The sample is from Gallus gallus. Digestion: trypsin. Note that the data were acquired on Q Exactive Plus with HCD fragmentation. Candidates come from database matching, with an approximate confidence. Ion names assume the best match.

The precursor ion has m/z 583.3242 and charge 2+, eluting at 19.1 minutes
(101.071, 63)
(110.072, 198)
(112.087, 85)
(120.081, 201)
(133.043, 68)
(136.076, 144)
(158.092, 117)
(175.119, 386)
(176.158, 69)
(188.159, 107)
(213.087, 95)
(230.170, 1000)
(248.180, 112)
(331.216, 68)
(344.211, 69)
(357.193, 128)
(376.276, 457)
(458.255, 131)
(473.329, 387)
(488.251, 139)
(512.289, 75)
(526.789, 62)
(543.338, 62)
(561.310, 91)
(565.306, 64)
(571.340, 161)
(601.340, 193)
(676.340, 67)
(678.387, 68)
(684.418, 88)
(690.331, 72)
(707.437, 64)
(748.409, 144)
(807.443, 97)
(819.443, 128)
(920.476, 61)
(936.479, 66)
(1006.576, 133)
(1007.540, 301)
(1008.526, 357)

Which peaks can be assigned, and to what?
175.12 → y1
565.31 → y5
678.39 → y6
807.44 → y7
488.25 → b2
601.34 → b3
748.41 → b4
819.44 → b5
920.48 → b6
158.09 → y1-NH3
331.22 → a1
112.09 → imm(R-NH3)
120.08 → imm(F)
230.17 → cleaved tag

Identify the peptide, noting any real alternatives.
(tmt)-EEIFATAR
Confidence: confident
Not ruled out: none